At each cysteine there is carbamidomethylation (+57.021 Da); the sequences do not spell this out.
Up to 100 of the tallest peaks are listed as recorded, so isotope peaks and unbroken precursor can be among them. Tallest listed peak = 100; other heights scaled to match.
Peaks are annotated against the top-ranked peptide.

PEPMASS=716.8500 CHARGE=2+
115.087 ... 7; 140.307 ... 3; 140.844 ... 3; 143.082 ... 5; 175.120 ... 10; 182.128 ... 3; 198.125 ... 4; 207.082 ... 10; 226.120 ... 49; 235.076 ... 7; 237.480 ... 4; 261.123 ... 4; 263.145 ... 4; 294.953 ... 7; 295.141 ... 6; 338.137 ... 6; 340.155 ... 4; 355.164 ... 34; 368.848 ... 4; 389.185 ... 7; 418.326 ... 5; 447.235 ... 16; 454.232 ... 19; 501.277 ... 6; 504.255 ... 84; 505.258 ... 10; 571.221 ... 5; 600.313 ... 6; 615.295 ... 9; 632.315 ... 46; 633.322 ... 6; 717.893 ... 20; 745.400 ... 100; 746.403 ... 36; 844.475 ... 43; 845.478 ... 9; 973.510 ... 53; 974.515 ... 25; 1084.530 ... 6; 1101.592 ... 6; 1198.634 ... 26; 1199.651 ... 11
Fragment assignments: 175.120 y1 +R; 447.235 y4 +GSQ; 504.255 y5 +G; 632.315 y6 +Q; 745.400 y7 +L; 844.475 y8 +V; 973.510 y9 +E; 1198.634 y11 +PQ; 235.076 b2 +M[Oxidation]S; 571.221 b5-18; 207.082 a2; 198.125 internal PQ-28; 226.120 internal PQ; 355.164 internal PQE; 454.232 internal PQEV; 505.258 y5 13C; 633.322 y6 13C; 746.403 y7 13C; 845.478 y8 13C; 974.515 y9 13C
Best match: M[Oxidation]SPQEVLQGGSQR 99%
Modified residues: oxidation on M1
Calculated monoisotopic mass: 1431.6776 Da
Backbone bonds with an ion: 8 of 12
Protein match: Upstream stimulatory factor 1 (USF1, P22415)
Position in protein: 164-176
Protein's organism: Homo sapiens
Residues the ladder does not order: M1-S2, P3-Q4, G10-Q12

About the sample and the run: The biological material was derived from Homo sapiens. Fragmentation was done with HCD.